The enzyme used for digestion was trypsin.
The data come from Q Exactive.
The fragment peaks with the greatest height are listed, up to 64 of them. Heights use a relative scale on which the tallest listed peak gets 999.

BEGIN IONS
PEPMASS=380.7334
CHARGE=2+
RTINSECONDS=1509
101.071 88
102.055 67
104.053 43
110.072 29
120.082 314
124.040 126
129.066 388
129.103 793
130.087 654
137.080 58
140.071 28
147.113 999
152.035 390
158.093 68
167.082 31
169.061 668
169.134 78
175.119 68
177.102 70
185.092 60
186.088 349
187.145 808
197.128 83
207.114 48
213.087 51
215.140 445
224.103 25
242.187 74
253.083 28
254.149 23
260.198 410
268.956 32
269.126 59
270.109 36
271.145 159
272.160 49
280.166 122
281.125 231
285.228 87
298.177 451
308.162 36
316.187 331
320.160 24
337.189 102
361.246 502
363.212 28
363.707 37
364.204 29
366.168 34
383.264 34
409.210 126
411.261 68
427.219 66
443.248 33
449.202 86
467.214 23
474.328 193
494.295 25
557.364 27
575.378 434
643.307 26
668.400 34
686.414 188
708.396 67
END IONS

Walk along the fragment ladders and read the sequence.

Precursor m/z 380.7334, charge 2+, neutral mass 759.452 Da.

From the C-terminus, the y series, with water plus one proton (19.018) as its origin:
y1 147.113: +128.095 = K
y2 260.198: +113.085 = L/I
y3 361.246: +101.048 = T
y4 474.328: +113.082 = L/I
y5 575.378: +101.050 = T
Difference between MH+ and the last y ion: 185.08 = a gap (could be A + N, or G + Q, in either order)

Together the steps give (185.08 Da)TLTLK, with each open stretch written as its mass. Read L as L or I.

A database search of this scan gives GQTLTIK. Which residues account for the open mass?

185.08 Da is GQ, whose residues add up to 185.080.
The whole peptide comes to 759.449 Da, against 759.452 measured.

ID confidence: firm
Assigned peaks: 101.071 [imm Q], 129.103 [y1-H2O+], 130.087 [y1-NH3+], 147.113 [y1+], 158.093 [a2+], 169.061 [b2-NH3+], 186.088 [b2+], 187.145 [int. TL-CO], 197.128 [int. TL-H2O], 215.140 [int. TL], 242.187 [y2-H2O+], 260.198 [y2+], 269.126 [b3-H2O+], 270.109 [b3-NH3+], 298.177 [int. TLT-H2O], 316.187 [int. TLT], 361.246 [y3+], 474.328 [y4+], 557.364 [y5-H2O+], 575.378 [y5+], 686.414 [y6-NH3+]